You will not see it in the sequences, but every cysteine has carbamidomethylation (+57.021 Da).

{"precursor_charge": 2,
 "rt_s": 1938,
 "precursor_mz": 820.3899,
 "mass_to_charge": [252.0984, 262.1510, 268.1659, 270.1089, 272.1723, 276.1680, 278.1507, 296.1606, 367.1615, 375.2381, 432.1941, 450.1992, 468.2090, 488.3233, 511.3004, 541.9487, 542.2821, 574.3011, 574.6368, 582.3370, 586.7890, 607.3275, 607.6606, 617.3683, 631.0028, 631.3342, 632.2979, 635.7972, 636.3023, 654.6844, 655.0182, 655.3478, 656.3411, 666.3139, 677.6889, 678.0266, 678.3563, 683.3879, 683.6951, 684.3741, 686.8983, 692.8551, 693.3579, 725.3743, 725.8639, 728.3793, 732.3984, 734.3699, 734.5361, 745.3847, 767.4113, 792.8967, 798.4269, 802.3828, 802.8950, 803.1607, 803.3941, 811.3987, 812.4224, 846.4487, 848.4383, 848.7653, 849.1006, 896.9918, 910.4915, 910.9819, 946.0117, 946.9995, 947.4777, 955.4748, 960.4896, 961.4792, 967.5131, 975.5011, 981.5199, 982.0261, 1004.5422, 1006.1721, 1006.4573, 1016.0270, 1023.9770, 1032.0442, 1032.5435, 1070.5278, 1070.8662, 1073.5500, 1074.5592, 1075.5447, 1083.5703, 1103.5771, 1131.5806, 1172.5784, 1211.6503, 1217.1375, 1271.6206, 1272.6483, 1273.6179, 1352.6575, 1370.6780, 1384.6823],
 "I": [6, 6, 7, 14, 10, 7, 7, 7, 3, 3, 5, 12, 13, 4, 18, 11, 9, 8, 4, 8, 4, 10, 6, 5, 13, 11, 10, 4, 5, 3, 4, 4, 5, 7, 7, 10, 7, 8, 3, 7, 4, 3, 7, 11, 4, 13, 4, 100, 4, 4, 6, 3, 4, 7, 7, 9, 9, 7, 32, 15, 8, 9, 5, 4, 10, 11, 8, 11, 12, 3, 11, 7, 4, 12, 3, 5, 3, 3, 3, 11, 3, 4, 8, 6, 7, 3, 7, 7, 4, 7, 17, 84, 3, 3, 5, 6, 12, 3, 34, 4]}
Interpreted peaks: y(2) = 262.1510 | y(3) = 375.2381 | y(4) = 488.3233 | y(5) = 617.3683 | y(6) = 732.3984 | y(8) = 960.4896 | y(9) = 1075.5447 | y(10) = 1172.5784 | y(10)++ = 586.7890 | y(11) = 1273.6179 | y(12) = 1370.6780 | y(13)++ = 734.3699 | b(3) = 270.1089 | b(4) = 367.1615 | b(5) = 468.2090 | y(12)-H2O = 1352.6575 | y(13)-H2O++ = 725.3743 | y(13)-NH3++ = 725.8639 | b(3)-H2O = 252.0984 | b(5)-H2O = 450.1992 | precursor-H2O++ = 811.3987 | internal-PPT-H2O = 278.1507 | internal-PPT = 296.1606
Top candidate: N[Deamidated]GPPTPDDLDELLSR
Confidence: very likely, 95%
PTMs: deamidation on N1
Formula: C69H110N18O28
Intensity explained: 39%
Cleavages seen: 11 of 14
Protein match: Cyclic nucleotide-binding domain protein (MXAN_6249, Q1CYZ5)
Protein's organism: Myxococcus xanthus
Observed mass: 1638.765 Da

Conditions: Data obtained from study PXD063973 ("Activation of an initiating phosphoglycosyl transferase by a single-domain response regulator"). The biological source of the sample is Myxococcus xanthus DK 1622. Conditions of this sample: strain: DK1622 background; material: cells. Proteolysis was carried out with trypsin. The instrument was Orbitrap Exploris 480, and the fragmentation method was HCD.